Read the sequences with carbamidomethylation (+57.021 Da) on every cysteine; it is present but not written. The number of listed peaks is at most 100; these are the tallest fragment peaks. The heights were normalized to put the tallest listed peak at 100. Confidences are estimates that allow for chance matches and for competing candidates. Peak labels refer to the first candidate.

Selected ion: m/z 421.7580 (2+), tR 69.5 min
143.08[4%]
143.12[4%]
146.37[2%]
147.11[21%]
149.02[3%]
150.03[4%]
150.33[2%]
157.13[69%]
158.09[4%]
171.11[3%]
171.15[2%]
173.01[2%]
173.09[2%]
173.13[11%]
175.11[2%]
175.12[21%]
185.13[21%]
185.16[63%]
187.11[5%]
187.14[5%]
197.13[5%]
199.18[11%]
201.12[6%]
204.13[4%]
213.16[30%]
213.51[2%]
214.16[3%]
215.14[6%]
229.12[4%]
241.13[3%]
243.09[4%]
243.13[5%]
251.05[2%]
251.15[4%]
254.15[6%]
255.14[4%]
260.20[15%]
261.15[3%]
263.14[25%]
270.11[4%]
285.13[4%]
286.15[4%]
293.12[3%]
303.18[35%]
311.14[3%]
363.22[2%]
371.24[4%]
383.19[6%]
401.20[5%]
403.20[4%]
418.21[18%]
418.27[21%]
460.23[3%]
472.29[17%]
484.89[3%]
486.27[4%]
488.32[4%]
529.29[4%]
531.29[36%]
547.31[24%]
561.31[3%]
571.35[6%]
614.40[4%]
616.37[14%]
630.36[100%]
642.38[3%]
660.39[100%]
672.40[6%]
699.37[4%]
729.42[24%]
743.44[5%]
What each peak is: 158.09 y1-NH3, 175.12 y1, 185.16 a2, 213.16 b2, 286.15 y3-NH3, 303.18 y3, 418.21 y4, 531.29 y5, 630.36 y6, 729.42 y7
Candidate peptides: {"IVVLDAGR": 0.99}
Elemental formula: C37H67N11O11 | Explained intensity: 38% | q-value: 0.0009 | Source protein: Maltose/maltodextrin import ATP-binding protein MalK (malK, P68188) | Residues whose order the peaks leave open: A6-G7

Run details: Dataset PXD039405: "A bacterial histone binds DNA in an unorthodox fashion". Experimental condition: organism: Bdellovibrio bacteriovorus; material: cells; extract: whole cell extract; method: Q Exactive, HCD, 120 min gradient. Peptides were produced with trypsin as the protease. The method of fragmentation was HCD.